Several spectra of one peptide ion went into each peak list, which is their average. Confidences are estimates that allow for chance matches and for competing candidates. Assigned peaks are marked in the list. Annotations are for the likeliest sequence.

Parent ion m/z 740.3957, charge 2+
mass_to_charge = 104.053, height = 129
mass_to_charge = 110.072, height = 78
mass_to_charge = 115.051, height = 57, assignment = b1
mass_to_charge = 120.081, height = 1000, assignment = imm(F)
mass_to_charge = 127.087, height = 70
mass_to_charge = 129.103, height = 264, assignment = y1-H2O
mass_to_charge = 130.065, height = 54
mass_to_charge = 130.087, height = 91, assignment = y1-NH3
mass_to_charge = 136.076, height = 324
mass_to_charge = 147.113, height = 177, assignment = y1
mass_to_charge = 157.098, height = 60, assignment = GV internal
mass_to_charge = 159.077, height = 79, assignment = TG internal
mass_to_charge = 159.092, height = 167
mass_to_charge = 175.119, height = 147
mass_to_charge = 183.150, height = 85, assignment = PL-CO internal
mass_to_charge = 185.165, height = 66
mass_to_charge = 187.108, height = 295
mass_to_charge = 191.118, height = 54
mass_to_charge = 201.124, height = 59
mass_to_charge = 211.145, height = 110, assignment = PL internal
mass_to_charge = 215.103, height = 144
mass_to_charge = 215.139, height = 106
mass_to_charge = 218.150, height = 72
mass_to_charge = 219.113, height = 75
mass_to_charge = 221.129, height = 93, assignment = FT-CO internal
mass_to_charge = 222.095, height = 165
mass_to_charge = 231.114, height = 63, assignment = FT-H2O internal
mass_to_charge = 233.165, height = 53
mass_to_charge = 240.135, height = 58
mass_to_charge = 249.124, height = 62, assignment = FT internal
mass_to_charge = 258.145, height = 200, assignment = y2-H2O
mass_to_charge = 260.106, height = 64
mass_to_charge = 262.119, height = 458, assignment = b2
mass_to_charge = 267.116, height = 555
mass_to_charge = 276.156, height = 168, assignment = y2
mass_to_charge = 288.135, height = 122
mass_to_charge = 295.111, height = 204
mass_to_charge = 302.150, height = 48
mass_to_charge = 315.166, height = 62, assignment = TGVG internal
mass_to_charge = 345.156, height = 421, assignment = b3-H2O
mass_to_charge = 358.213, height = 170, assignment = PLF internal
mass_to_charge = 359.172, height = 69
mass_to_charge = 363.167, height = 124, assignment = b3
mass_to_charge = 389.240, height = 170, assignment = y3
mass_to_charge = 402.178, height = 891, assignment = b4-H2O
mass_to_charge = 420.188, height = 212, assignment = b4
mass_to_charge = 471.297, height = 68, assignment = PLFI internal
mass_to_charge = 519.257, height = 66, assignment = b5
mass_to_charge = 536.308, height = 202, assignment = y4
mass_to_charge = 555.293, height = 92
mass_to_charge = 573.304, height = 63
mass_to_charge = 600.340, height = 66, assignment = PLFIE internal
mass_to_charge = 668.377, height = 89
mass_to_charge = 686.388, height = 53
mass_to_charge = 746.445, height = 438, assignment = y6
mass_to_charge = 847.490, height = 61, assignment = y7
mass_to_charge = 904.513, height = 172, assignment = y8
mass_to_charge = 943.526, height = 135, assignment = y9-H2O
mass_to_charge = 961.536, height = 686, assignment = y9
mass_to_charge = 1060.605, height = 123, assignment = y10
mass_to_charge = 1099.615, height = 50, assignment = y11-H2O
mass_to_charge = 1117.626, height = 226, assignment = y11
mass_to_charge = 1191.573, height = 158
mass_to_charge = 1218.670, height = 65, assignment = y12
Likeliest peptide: (+43.01)-AFTGVGGTPLFIEK
Conf.: 0.99
PTMs: carbamylation on the N-terminus | Monoisotopic mass: 1478.7769 Da | Cleavages seen: 12 of 13 | Source protein: Glutamate-1-semialdehyde 2,1-aminomutase (hemL, P23893) | Residues whose order the peaks leave open: P9-L10

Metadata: Species of origin: Escherichia coli. Fragmentation was done with HCD.